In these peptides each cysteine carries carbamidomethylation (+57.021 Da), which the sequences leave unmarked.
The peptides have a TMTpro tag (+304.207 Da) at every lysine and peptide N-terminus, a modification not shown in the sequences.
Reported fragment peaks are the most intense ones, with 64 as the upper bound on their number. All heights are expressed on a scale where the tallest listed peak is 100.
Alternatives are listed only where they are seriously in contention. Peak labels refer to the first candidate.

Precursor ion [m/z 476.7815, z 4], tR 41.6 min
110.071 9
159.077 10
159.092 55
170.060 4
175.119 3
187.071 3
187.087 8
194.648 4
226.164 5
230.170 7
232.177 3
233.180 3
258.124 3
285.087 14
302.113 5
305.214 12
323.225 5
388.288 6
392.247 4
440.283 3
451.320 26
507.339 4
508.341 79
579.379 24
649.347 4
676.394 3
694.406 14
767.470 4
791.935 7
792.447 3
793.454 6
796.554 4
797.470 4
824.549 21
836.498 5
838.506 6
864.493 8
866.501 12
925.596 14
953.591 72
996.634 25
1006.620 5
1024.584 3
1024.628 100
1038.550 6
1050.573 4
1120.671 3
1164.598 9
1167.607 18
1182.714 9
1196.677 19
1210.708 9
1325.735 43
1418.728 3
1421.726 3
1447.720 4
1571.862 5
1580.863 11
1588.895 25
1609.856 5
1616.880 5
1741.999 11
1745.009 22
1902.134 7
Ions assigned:
451.320 → y1
226.164 → y1++
508.341 → y2
579.379 → y3
694.406 → y4
392.247 → b1
824.549 → b2
953.591 → b3
1024.628 → b4
1210.708 → b5
1325.735 → b6
676.394 → y4-H2O
1006.620 → b4-H2O
796.554 → a2
925.596 → a3
996.634 → a4
1182.714 → a5
159.077 → int(DA-CO)
187.071 → int(DA)
258.124 → int(AW)
302.113 → int(WD)
159.092 → imm. W
305.214 → tag ion
Best hit: SKEAWDAGK [near certain]
Monoisotopic mass: 1903.0985 Da
Mass error: -0.8 ppm
Matched intensity: 65%
Protein match: Acetyl-CoA acetyltransferase, mitochondrial (Acat1, P17764)
Residues: 219-227
Taxon: Rattus norvegicus
Stretches of unproven order: none

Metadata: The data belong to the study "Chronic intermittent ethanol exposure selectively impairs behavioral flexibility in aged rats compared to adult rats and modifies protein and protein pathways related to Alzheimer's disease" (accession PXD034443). Species sampled: Rattus norvegicus. Experimental condition: material: hippocampus; time: aged (70 weeks old at start); tmt mix: ethanol gavage and water gavage rats; fraction: 8. Cleavage enzyme: trypsin. Mass spectrometer used: Q Exactive HF.